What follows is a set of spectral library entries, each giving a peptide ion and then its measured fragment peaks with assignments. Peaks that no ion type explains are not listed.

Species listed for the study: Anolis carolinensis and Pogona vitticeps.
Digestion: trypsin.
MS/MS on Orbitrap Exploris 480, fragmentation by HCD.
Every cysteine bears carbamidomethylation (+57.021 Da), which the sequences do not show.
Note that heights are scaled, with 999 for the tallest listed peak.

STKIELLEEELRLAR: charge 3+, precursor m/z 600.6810
161.093	46	a2
175.119	90	y1
189.089	42	b2
215.140	47	internal IE-CO
230.151	62	internal TK
243.136	56	internal IE
299.173	35	b3-H2O
314.719	56	y5 2+
317.185	60	b3
412.258	54	b4-H2O
430.270	70	b4
443.763	66	y7 2+
508.287	58	y8 2+
537.989	261	y13 3+
559.310	42	b5
564.820	124	y9 2+
571.670	50	y14 3+
594.675	32	precursor-H2O 3+
595.017	34	precursor-NH3 3+
621.365	208	y10 2+
676.882	108	y11-H2O 2+
677.374	47	y11-NH3 2+
685.887	908	y11 2+
742.430	999	y12 2+
806.480	260	y13 2+
869.488	31	y7-NH3
998.531	35	y8-NH3
How sure: 0.99

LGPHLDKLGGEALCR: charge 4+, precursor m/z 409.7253
110.072	375	H immonium
112.087	76	R-NH3 immonium
127.087	410	internal GP-CO
143.119	127	a2
155.082	77	internal GP
171.113	139	b2
175.119	288	y1
223.157	95	internal HL-CO
235.120	163	internal PH
244.131	126	internal DK
251.150	123	internal HL
292.141	265	internal GPH
318.124	96	y2-NH3
335.151	959	y2
372.211	81	b7-H2O 2+
377.232	83	a4
381.219	97	b7 2+
405.226	164	b4
448.235	519	y3
456.909	707	y12 3+
457.243	711	y12 3+ 13C
489.261	227	y13 3+
502.264	208	y9 2+
508.267	793	y14 3+
519.273	521	y4
559.790	150	y10 2+
616.331	327	y11 2+
684.856	364	y12 2+
705.342	194	y6
743.419	69	b7-H2O
744.359	111	y7-H2O
762.358	999	y7
875.439	280	y8
1118.563	144	y10
How sure: 0.99